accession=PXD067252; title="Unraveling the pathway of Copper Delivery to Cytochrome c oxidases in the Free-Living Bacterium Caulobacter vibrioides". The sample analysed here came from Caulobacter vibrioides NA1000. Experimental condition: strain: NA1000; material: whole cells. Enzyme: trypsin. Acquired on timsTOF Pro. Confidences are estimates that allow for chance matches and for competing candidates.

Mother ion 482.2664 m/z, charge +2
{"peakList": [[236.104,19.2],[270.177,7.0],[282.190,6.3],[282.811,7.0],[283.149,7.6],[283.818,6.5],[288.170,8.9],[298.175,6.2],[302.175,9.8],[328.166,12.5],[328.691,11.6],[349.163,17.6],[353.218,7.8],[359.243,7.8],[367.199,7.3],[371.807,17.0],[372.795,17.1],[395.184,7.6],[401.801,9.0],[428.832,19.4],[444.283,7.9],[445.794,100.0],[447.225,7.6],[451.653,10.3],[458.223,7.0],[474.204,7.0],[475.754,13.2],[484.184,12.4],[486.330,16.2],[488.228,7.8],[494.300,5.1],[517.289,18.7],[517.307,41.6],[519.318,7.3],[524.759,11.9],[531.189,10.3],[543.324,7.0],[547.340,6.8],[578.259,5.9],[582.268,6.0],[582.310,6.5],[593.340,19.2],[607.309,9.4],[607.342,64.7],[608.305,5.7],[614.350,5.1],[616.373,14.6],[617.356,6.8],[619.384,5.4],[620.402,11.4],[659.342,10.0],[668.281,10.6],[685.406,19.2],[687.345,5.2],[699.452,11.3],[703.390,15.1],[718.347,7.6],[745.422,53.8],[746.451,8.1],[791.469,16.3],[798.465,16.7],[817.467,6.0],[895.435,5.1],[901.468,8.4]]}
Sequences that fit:
- FAEVASAIR - high, 90%
Modifications: none
Elemental formula: C43H70N12O13
Calculated monoisotopic mass: 962.5185 Da
Precursor mass error: -0.3 ppm
Share of listed intensity explained: 14%
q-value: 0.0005
Order taken from the database: F1-A2, A5-S6, A7-R9
Assigned peaks: 359.24 is y(3); 517.31 is y(5); 616.37 is y(6); 745.42 is y(7); 447.23 is b(4)